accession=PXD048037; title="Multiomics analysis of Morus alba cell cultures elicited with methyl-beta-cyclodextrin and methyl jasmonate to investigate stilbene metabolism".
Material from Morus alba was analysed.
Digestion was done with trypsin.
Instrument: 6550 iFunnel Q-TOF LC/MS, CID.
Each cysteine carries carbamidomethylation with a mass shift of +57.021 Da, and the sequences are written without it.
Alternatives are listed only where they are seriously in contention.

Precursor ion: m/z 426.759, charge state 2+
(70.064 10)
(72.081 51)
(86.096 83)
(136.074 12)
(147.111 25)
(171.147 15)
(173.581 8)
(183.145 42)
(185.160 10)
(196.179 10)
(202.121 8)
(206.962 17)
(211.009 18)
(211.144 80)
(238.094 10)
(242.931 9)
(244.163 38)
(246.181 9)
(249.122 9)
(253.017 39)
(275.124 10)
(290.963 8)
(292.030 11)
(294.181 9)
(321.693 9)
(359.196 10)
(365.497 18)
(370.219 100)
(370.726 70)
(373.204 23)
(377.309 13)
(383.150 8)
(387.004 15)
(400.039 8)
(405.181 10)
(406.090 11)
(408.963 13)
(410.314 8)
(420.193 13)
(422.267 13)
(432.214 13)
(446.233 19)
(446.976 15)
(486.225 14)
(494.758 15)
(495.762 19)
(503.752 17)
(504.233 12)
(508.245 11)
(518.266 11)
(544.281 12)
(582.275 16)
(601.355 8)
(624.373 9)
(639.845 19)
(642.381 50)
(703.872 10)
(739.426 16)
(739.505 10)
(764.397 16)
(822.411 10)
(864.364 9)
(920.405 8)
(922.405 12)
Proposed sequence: IPPVAEVK
P(correct): 75%
Competing matches: none found
Precursor neutral mass: 851.503 Da
Ion assignments:
(70.064 10) immonium P
(72.081 51) immonium V
(86.096 83) immonium L/I
(136.074 12) unassigned
(147.111 25) y1
(171.147 15) unassigned
(173.581 8) unassigned
(183.145 42) a2
(185.160 10) unassigned
(196.179 10) unassigned
(202.121 8) unassigned
(206.962 17) unassigned
(211.009 18) unassigned
(211.144 80) b2
(238.094 10) unassigned
(242.931 9) unassigned
(244.163 38) unassigned
(246.181 9) y2
(249.122 9) unassigned
(253.017 39) unassigned
(275.124 10) unassigned
(290.963 8) unassigned
(292.030 11) unassigned
(294.181 9) internal PPV
(321.693 9) y6++
(359.196 10) unassigned
(365.497 18) unassigned
(370.219 100) y7++
(370.726 70) unassigned
(373.204 23) unassigned
(377.309 13) unassigned
(383.150 8) unassigned
(387.004 15) unassigned
(400.039 8) unassigned
(405.181 10) unassigned
(406.090 11) unassigned
(408.963 13) unassigned
(410.314 8) unassigned
(420.193 13) unassigned
(422.267 13) unassigned
(432.214 13) unassigned
(446.233 19) unassigned
(446.976 15) unassigned
(486.225 14) unassigned
(494.758 15) unassigned
(495.762 19) unassigned
(503.752 17) unassigned
(504.233 12) unassigned
(508.245 11) unassigned
(518.266 11) unassigned
(544.281 12) unassigned
(582.275 16) unassigned
(601.355 8) unassigned
(624.373 9) y6-H2O
(639.845 19) unassigned
(642.381 50) y6
(703.872 10) unassigned
(739.426 16) y7
(739.505 10) unassigned
(764.397 16) unassigned
(822.411 10) unassigned
(864.364 9) unassigned
(920.405 8) unassigned
(922.405 12) unassigned